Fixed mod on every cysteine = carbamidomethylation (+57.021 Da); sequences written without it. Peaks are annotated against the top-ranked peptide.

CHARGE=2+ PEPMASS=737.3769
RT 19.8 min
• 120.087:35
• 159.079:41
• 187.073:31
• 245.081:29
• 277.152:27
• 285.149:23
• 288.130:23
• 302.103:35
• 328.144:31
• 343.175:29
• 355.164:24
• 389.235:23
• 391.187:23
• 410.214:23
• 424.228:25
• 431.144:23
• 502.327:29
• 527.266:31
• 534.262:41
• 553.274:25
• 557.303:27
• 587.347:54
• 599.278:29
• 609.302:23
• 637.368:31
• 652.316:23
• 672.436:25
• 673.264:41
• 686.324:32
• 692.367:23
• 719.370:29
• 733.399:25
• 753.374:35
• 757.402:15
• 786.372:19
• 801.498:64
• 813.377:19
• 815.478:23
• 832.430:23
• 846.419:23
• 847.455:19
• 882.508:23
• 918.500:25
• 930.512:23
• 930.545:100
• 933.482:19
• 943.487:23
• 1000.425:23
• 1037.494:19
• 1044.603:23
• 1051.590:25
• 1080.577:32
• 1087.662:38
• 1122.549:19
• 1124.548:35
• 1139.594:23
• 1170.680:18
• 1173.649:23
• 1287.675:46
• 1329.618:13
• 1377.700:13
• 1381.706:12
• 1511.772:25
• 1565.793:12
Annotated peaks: 159.079 (a2), 187.073 (b2), 302.103 (b3), 389.235 (y3), 431.144 (b4), 502.327 (y4), 673.264 (b6), 786.372 (b7), 801.498 (y6), 930.545 (y7), 1287.675 (y10)
Proposed peptide: DADELEIWILEK
Match confidence: confident
Chemical formula: C67H104N14O23; Mass error: -0.4 ppm; Bonds covered: 8 of 11; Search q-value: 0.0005; From protein: SH3 domain-containing protein (A0A0K0ELE0); Protein positions: 66-77; Taxon: Strongyloides stercoralis; Precursor neutral mass: 1472.739 Da; Order not fixed by the main ion series: D1-A2, L10-K12

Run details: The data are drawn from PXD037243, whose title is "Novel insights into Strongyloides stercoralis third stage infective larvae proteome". Origin (species): Strongyloides stercoralis. Sample details: material: infective third-stage larvae (iL3); time: 3 days agar plate culture; extract: RapiGest SF in TEAB lysate, tryptic digest. Digestion enzyme: trypsin. Mass spectrometer: TripleTOF 5600.